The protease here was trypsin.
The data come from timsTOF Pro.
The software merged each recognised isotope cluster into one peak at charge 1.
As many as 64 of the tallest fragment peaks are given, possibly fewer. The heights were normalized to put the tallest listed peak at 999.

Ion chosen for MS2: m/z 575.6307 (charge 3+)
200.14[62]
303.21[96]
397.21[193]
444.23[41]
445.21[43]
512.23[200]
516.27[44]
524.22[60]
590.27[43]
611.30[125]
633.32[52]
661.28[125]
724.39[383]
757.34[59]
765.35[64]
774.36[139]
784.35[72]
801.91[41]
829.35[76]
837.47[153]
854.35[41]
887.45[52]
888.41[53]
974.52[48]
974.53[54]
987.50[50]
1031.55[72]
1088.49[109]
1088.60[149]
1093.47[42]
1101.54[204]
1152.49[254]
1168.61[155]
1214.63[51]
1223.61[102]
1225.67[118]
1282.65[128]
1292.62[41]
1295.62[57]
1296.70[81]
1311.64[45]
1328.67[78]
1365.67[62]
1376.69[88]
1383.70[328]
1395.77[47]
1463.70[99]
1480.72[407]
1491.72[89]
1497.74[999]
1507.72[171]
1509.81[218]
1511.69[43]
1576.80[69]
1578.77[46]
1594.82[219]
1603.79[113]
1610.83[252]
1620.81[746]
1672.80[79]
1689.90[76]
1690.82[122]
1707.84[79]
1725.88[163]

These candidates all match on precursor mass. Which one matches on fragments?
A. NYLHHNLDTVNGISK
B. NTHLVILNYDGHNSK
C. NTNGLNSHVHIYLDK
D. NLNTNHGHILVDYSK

D, which is NLNTNHGHILVDYSK.

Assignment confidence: 99%
Peak annotations: y3 at 397.21, y4 at 512.23, y5 at 611.30, y6 at 724.39, y7 at 837.47, y8 at 974.53, y9 at 1031.55, y9²⁺ at 516.27, y10 at 1168.61, y11 at 1282.65, y12 at 1383.70, y13 at 1497.74, y14 at 1610.83, b8 at 888.41, b12 at 1328.67, b13 at 1491.72, b14 at 1578.77, y11-NH3²⁺ at 633.32, y13-NH3 at 1480.72, b12-NH3 at 1311.64, a2 at 200.14